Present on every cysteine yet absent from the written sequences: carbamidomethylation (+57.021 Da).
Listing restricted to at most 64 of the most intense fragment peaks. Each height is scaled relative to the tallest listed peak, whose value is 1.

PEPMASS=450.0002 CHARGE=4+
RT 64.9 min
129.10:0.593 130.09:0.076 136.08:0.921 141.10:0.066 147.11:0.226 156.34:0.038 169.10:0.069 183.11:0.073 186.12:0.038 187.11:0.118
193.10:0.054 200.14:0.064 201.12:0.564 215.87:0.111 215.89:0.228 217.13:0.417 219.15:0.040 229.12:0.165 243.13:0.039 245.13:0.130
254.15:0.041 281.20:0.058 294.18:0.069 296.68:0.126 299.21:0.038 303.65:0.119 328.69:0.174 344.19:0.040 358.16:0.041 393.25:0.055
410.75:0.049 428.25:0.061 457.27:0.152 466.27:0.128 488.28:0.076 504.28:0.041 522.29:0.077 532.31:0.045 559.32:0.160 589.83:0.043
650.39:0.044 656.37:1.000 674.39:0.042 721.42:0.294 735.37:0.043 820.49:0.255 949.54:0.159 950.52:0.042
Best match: GKLTGYDIEVAKEVFK, 99%
Formula: C83H133N19O25
Theoretical neutral mass: 1795.9720 Da
Precursor mass error: -0.2 ppm
Bond coverage: 12 of 15
Measured neutral mass: 1795.972 Da
Ions assigned: 129.10 y(1)-H2O; 130.09 y(1)-NH3; 136.08 imm(Y); 141.10 b(3)-H2O++; 147.11 y(1); 169.10 b(2)-NH3; 186.12 b(2); 281.20 b(3)-H2O; 294.18 y(2); 299.21 b(3); 358.16 int. DIE; 393.25 y(3); 410.75 y(7)++; 428.25 int. EVAK; 457.27 b(5); 466.27 y(8)-H2O++; 504.28 y(4)-H2O; 522.29 y(4); 650.39 y(5); 721.42 y(6); 735.37 b(7); 820.49 y(7); 949.54 y(8)

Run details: Derived from Streptococcus mutans serotype C. Recorded for this sample: material: cytoplasmic membrane; medium: Terleckyj defined medium; genotype: srtA deletion. Proteolysis: trypsin. Measurements were performed with Q Exactive HF as the instrument.